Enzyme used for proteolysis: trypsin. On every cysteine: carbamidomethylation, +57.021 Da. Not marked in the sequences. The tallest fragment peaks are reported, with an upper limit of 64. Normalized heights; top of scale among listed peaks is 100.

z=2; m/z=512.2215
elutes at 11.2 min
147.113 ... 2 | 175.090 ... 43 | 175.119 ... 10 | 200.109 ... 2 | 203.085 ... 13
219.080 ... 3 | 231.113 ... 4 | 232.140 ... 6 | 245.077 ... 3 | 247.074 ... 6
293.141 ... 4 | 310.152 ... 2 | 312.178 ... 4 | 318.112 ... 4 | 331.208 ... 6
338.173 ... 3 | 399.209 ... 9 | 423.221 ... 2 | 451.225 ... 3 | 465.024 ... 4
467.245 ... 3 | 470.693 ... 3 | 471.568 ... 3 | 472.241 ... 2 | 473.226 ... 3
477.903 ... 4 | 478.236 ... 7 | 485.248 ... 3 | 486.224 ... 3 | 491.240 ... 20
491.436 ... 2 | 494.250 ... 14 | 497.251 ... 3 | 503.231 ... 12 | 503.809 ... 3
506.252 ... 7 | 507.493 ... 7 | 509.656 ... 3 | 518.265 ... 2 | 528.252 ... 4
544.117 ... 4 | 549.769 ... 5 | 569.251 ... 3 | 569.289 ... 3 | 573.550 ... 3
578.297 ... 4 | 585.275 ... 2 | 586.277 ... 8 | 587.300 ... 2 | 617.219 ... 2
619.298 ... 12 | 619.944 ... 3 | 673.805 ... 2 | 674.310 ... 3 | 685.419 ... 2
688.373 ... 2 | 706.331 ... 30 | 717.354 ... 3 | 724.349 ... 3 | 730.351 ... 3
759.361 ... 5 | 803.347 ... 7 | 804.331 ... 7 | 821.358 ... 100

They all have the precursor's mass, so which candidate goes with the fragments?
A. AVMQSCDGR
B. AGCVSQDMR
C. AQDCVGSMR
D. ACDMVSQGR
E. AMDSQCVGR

(E)

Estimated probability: 0.99
Marked peaks:
175.090 a2+
175.119 y1+
203.085 b2+
219.080 internal MD-CO
232.140 y2+
247.074 internal MD
310.152 y5++
318.112 b3+
331.208 y3+
473.226 y4-H2O+
491.240 y4+
619.298 y5+
706.331 y6+
803.347 y7-H2O+
804.331 y7-NH3+
821.358 y7+